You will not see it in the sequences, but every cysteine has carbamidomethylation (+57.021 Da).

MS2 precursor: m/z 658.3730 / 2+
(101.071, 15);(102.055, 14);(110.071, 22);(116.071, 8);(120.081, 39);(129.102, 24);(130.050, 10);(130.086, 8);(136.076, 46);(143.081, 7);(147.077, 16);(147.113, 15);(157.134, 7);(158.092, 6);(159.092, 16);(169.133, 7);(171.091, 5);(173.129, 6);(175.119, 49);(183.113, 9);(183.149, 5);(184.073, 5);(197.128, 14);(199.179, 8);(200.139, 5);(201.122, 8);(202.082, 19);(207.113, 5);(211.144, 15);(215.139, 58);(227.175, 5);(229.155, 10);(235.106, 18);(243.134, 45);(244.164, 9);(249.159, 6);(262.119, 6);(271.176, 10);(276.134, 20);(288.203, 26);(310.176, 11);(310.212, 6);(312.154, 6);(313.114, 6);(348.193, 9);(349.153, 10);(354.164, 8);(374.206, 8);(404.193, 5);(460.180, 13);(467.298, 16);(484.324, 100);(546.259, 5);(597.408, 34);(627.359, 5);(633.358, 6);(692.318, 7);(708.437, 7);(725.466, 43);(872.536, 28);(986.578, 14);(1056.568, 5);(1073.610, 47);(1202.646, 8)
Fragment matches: 175.119 = y(1) | 288.203 = y(2) | 484.324 = y(4) | 597.408 = y(5) | 725.466 = y(6) | 872.536 = y(7) | 986.578 = y(8) | 1073.610 = y(9) | 1202.646 = y(10) | 243.134 = b(2) | 158.092 = y(1)-NH3 | 271.176 = y(2)-NH3 | 467.298 = y(4)-NH3 | 708.437 = y(6)-NH3 | 312.154 = b(3)-H2O | 215.139 = a(2) | 169.133 = internal PV-CO | 183.149 = internal IP-CO | 184.073 = internal SN-H2O | 197.128 = internal PV | 202.082 = internal SN | 211.144 = internal IP | 262.119 = internal NF | 276.134 = internal FQ | 310.212 = internal IPV | 349.153 = internal SNF | 101.071 = imm Q | 102.055 = imm E | 120.081 = imm F
Matches:
#1 IESNFQIPVLR (almost certain)
Calculated monoisotopic mass: 1314.7296 Da
Intensity explained: 65%
Organism: Neurospora crassa

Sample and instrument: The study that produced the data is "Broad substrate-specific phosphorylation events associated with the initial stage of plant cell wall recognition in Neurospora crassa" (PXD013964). organism=Neurospora crassa. The sample: strain: FGSC 2489; genotype: wild type; medium: Vogel's salts, pre-grown on 2% sucrose; treatment: glucomannodextrins; dose: 2 mM; time: 2 minute. Enzyme used for proteolysis: trypsin. The experiment used Q Exactive as its mass spectrometer.